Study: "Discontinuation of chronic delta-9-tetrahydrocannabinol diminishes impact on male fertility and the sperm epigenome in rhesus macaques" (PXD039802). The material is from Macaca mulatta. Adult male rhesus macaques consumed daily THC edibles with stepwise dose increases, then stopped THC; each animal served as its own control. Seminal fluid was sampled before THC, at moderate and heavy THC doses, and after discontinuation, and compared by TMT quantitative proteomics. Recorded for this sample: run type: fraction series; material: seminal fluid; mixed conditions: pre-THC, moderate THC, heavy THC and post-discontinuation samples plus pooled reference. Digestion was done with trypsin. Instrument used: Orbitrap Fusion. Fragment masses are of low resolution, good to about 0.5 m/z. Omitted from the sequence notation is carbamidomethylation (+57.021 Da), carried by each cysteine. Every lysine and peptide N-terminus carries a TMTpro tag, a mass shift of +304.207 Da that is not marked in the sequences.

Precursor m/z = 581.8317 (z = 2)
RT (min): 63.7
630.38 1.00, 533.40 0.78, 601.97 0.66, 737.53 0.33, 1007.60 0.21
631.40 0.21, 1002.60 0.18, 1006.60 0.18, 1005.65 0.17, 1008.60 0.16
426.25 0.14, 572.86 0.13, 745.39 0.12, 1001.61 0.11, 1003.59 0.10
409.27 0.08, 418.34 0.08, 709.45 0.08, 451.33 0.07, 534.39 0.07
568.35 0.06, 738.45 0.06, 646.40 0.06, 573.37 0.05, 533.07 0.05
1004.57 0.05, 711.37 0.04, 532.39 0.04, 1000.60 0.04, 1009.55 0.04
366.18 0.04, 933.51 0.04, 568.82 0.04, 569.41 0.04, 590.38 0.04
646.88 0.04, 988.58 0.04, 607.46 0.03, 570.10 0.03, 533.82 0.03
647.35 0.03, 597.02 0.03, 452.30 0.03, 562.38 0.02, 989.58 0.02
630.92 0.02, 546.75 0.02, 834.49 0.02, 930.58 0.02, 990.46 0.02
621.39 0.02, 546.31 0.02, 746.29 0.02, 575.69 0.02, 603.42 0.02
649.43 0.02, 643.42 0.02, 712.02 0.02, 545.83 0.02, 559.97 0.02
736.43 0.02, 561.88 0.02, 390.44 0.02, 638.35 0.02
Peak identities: y4-NH3 409.27; b1 418.34; y4 426.25; b2 533.40; a3 562.38; precursor-H2O++ 572.86; b3 590.38; y6 630.38; a4 709.45; b4 737.53; b4 isotope 738.45; y7 745.39; y7 isotope 746.29; b5 834.49; b7 988.58; b7 isotope 989.58
Candidate: LDGFPPGR
ID confidence: secure
Also possible: none
Mods: only the fixed ones; Elemental formula: C47[13C]7H84N12[15N]2O14; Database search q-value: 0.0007; From protein: Extracellular matrix protein 1 (ECM1, A0A5K1UPK1); Residues: 191-198; Taxon: Macaca mulatta; Measured neutral mass: 1161.649 Da; Stretches of unproven order: P6-G7